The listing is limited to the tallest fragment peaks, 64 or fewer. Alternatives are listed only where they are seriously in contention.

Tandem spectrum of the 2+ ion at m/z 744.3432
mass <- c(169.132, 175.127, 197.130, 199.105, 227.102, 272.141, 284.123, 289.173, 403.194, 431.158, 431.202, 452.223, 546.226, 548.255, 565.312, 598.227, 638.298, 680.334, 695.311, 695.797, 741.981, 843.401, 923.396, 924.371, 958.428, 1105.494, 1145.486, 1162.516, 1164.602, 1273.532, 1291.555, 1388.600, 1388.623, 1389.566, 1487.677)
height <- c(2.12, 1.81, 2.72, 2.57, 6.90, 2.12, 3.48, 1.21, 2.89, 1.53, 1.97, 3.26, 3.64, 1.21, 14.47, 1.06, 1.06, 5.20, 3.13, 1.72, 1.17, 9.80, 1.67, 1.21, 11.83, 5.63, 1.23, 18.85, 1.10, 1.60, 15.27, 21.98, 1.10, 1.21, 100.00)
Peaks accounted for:
ion	m/z
y3	452.223
y4	565.312
y5	680.334
y6	843.401
y7	958.428
y8	1105.494
y9	1162.516
y10	1291.555
y11	1388.623
b2	197.130
b8	923.396
y2-NH3	272.141
y9-NH3	1145.486
y10-H2O	1273.532
a2	169.132
p	1487.677
int(PEG)	284.123
Sequences that fit: {"VPEGFDYDLYNR": 0.99}
Formula: C68H94N16O22 | Theoretical neutral mass: 1486.6729 Da | Precursor error: -0.7 ppm | Backbone bonds with an ion: 9 of 11 | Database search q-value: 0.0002 | Measured neutral mass: 1486.672 Da

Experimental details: Embryos isolated from barley seeds; protein extraction, trypsin digestion, phosphopeptide enrichment by HAMMOC (hydroxy acid-modified metal oxide chromatography); LC-MS/MS on a TripleTOF 5600. Experimental condition: organism: Hordeum vulgare; material: seed embryo; extract: phosphopeptide enrichment (HAMMOC). The proteins had been digested by trypsin. Tandem mass spectra were obtained on TripleTOF 5600.